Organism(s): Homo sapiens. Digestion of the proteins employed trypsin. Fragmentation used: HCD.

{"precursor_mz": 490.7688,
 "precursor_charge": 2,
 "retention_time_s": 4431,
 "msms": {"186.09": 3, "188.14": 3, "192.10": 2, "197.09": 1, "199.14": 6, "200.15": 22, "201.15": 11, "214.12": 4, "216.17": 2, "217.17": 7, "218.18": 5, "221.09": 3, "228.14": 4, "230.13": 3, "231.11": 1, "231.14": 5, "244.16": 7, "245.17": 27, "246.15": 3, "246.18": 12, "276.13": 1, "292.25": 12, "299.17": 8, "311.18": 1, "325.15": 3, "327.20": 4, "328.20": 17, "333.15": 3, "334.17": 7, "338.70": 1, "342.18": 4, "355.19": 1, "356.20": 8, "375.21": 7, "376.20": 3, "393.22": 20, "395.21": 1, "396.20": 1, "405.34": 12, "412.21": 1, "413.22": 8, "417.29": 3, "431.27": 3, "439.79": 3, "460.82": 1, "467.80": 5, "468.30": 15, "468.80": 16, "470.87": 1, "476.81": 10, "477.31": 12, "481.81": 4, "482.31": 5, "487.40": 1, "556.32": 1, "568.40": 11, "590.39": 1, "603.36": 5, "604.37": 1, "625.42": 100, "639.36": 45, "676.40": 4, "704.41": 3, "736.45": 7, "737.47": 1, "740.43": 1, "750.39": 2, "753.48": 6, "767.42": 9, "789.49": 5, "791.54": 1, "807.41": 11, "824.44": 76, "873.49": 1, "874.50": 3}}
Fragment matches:
246.15: y2
393.22: y3
639.36: y5
767.42: y6
824.44: y7
214.12: b2
342.18: b3
376.20: y3-NH3
750.39: y6-NH3
807.41: y7-NH3
325.15: b3-NH3
333.15: internal GQF
Match: [Carbamyl]-IGQFVFAR
Reliability: 0.99
Mods: carbamylation on the N-terminus | Elemental formula: C46H69N13O11 | Error: -0.9 ppm | Matched intensity: 29% | Backbone bonds with an ion: 5 of 7 | Protein match: L-aminoadipate-semialdehyde dehydrogenase-phosphopantetheinyl transferase (AASDHPPT, Q9NRN7) | Location: 48-55 | Taxon: Homo sapiens | Stretches of unproven order: F4-V5, A7-R8